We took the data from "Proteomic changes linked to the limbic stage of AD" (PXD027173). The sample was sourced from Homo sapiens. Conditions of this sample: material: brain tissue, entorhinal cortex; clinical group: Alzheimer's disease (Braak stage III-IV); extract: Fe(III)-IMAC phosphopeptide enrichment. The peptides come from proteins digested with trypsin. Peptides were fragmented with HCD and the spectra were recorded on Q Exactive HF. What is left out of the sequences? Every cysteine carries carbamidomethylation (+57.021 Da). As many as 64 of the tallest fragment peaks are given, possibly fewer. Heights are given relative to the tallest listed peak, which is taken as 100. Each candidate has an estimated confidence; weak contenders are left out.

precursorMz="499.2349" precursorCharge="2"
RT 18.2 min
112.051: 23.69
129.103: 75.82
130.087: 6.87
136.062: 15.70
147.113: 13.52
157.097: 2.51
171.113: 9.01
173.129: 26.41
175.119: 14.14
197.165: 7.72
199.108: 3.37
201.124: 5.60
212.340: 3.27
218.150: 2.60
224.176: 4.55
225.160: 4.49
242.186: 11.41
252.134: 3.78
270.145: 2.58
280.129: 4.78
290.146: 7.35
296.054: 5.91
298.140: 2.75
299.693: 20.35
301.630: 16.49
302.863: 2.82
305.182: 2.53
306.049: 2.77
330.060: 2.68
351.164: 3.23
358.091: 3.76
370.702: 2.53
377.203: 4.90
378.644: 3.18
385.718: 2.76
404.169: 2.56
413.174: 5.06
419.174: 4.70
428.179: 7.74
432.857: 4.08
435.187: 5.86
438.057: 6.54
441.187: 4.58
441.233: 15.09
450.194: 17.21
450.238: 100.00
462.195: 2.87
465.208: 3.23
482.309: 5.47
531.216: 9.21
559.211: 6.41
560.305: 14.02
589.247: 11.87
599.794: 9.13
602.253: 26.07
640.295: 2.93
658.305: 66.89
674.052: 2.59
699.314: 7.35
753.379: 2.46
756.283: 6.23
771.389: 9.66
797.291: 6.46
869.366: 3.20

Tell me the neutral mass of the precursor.
Neutral mass: 996.455 Da; formula: (m/z − 1.00728) × 2.

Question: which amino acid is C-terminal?
The residue is lysine (K).

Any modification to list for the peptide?
Yes, this peptide has phosphorylation on S4.

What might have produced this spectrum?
{"KLPS(ph)DTEK": 0.98}

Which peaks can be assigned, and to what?
129.103: y1-H2O
130.087: y1-NH3
147.113: y1
224.176: b2-H2O
225.160: b2-NH3
242.186: b2
377.203: y3
378.644: y6²⁺
435.187: y7²⁺
658.305: y6-H3PO4
753.379: b7-H3PO4
756.283: y6
771.389: y7-H3PO4
869.366: y7

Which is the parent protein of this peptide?
Reticulon-4 (RTN4, Q9NQC3), residues 980 to 987.